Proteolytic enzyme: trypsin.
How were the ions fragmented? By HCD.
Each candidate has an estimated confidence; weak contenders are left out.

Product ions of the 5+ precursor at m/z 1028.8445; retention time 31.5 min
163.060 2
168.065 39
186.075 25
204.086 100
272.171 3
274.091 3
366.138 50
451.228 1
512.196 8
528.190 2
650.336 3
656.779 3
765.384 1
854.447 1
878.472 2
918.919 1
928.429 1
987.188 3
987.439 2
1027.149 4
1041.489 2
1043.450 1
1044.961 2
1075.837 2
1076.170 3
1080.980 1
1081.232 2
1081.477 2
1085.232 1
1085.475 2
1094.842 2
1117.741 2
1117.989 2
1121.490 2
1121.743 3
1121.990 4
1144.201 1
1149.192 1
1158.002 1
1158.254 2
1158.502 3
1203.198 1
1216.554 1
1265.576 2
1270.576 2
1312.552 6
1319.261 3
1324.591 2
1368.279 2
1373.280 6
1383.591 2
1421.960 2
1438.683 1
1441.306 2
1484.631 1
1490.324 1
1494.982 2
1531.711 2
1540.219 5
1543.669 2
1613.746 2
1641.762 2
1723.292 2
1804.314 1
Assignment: AEIHGGSLIN(+2262.81)LTWTAPGDDYDHGTAHK selected as M+1
Est. probability: 90%
Alternative assignments: nothing close
Matched intensity: 77%; Cleavages seen: 9 of 26; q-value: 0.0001
Fragment annotation: 650.34 y6 | 928.43 y8 | 1043.45 y9 | 1312.55 y12 | 656.78 y12^2 | 1383.59 y13 | 1484.63 y14 | 451.23 b4 | 765.38 b8 | 878.47 b9 | 168.07 HexNAc-2H2O | 186.08 HexNAc-H2O | 204.09 HexNAc | 274.09 NeuAc-H2O | 366.14 HexHexNAc | 512.20 HexHexNAcFuc | 528.19 Hex2HexNAc | 1027.15 Y1^3 | 1075.84 Y1+Fuc^3 | 1094.84 Y2^3 | 1438.68 Y0^2 | 1540.22 Y1^2 | 1641.76 Y2^2 | 1076.17 Y1+Fuc^3 isotope